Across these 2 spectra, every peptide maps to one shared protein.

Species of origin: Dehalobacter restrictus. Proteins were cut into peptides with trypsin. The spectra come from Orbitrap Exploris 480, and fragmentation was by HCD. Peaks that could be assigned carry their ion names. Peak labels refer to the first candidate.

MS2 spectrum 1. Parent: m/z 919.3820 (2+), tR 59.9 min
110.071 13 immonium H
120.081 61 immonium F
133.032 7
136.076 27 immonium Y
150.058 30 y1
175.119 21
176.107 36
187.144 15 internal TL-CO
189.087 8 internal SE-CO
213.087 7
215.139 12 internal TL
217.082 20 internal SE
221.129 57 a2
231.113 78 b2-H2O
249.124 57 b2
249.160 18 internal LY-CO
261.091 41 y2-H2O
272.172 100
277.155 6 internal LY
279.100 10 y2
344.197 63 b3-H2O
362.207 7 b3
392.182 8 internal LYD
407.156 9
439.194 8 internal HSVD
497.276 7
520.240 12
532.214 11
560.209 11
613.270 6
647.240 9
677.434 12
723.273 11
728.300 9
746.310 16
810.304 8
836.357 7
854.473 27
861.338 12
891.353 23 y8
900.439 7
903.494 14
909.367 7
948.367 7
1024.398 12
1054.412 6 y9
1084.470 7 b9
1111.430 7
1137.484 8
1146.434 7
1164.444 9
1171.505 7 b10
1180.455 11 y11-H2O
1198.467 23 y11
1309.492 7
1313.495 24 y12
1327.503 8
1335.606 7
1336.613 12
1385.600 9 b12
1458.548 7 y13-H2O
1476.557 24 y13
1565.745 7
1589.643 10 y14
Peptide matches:
  FTLYDGSYHSVDSSEM: 0.99

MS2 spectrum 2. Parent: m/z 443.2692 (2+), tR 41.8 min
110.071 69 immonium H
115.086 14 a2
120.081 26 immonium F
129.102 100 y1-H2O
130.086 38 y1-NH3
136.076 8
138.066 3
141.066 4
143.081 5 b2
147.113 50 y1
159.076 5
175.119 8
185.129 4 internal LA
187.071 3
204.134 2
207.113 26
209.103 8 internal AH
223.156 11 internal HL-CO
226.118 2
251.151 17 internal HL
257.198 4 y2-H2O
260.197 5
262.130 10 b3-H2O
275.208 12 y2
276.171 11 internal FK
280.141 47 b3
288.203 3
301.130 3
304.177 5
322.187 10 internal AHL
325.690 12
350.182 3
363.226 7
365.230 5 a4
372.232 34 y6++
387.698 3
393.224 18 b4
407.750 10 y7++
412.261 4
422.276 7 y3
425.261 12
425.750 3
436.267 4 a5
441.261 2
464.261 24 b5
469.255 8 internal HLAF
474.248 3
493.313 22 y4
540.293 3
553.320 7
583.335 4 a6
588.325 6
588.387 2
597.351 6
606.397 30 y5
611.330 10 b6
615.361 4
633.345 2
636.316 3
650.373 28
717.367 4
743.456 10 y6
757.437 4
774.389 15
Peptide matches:
  AAHLAFKK: 0.99

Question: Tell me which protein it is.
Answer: Elongation factor G (GQ588_08695, A0A857DHC2).

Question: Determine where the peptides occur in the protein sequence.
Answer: FTLYDGSYHSVDSSEM (525-540), AAHLAFKK (545-552).

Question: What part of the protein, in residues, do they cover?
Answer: Coverage 4% (24/659 residues).